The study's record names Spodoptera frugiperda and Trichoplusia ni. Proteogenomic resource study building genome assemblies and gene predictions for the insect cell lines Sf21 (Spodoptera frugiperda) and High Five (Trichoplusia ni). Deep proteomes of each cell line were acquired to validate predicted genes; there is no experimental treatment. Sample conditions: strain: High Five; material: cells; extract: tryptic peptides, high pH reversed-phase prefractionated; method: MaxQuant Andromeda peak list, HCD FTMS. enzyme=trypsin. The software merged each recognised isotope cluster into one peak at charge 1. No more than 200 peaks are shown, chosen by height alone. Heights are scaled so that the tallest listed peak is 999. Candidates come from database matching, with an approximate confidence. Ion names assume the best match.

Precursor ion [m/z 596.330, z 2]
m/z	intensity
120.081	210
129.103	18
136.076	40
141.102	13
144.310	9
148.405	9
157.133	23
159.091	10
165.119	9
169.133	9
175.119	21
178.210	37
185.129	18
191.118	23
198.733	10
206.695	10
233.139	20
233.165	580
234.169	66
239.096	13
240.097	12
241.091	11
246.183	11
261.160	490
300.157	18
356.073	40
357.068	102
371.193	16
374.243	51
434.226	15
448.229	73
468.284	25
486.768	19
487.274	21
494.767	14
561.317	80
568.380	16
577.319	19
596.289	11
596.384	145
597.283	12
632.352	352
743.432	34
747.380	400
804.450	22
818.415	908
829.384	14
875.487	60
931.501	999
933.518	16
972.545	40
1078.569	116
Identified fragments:
120.081 → imm. F
157.133 → int. IA-CO
159.091 → imm. W
175.119 → y1
185.129 → int. IA
233.165 → a2
234.169 → a2 M+1
261.160 → b2
300.157 → int. IAD
371.193 → int. IADA
374.243 → b3
448.229 → y3
561.317 → y4
632.352 → y5
747.380 → y6
818.415 → y7
931.501 → y8
1078.569 → y9
Peptide call: LFIADALWSR [0.99]
Modified residues: none
Formula: C57H86N14O14
Share of listed intensity explained: 83%
Cleavages seen: 8 of 9
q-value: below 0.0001
Precursor neutral mass: 1190.645 Da